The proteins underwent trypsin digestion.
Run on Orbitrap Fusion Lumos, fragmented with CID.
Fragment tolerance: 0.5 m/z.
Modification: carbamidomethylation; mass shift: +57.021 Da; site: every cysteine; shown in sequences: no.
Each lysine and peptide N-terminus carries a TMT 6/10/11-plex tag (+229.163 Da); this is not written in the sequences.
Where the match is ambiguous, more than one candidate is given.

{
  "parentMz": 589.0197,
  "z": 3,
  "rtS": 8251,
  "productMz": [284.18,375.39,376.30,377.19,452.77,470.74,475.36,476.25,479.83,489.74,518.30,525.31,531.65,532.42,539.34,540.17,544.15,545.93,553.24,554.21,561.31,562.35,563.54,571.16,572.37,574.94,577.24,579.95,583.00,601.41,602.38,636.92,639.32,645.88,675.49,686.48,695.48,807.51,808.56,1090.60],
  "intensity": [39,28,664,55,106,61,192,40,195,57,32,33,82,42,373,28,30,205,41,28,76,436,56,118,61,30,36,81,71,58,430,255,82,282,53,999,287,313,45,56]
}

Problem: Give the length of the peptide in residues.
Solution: It contains 11 residues.

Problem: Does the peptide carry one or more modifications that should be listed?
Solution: No reportable modification.

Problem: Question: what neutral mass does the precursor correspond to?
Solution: 1764.037 Da, the result of (m/z minus 1.00728) times 3.

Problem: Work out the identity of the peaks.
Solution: {"y(1) +K": 376.30, "y(2) +V": 475.36, "y(3) +S": 562.35, "y(4) +L": 675.49, "y(6)++ +PW": 479.83, "b(3) +YFV": 639.32, "b(5) +PA": 807.51, "b(6)++ +P": 452.77, "b(7) +W": 1090.60, "b(7)++": 545.93, "b(8)++ +L": 602.38, "b(9)++ +S": 645.88, "b(10)++ +V": 695.48, "b(9)-H2O++": 636.92, "b(10)-H2O++": 686.48, "y(1) isotope": 377.19, "y(2) isotope": 476.25, "y(3) isotope": 563.54, "b(5) isotope": 808.56}

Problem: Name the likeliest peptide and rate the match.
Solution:
1. YFVPAPWLSVK	0.99